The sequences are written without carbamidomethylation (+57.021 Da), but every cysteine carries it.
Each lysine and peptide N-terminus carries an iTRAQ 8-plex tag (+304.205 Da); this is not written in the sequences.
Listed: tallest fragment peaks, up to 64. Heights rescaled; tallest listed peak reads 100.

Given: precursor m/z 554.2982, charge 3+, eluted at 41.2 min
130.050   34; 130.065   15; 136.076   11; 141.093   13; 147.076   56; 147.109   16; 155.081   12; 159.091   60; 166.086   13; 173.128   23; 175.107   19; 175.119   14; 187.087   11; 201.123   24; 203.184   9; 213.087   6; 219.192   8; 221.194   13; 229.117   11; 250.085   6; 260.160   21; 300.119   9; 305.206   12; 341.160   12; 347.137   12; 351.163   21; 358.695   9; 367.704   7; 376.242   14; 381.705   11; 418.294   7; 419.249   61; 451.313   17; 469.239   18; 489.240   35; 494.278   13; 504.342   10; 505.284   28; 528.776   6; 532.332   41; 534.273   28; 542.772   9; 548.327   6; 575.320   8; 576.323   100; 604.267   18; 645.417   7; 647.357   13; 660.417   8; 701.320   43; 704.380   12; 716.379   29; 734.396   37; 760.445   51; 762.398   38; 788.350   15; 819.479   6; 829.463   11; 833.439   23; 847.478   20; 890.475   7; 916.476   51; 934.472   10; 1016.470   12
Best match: NILDLSPDAQDR [0.99]
PTMs: only the fixed ones
Chemical formula: C63[13C]7H117N20[15N]O25
Mass error: -0.4 ppm
Share of listed intensity explained: 26%
Bonds covered: 9 of 11
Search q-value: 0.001
Measured neutral mass: 1659.873 Da
Order taken from the database: A9-D11
Ions assigned:
y1: 175.12
internal SPD: 300.12
y6^2: 351.16
b1: 419.25
y4: 489.24
a2: 504.34
b2: 532.33
y5: 604.27
b3: 645.42
y6: 701.32
b4: 760.45
y7: 788.35
y9: 1016.47

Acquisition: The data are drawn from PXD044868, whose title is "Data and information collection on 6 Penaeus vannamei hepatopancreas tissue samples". Source species: Penaeus vannamei. The sample: material: hepatopancreas; treatment: white spot syndrome virus infection; time: 12 h post infection. Enzymatic digestion was performed using trypsin. Spectra from Q Exactive HF.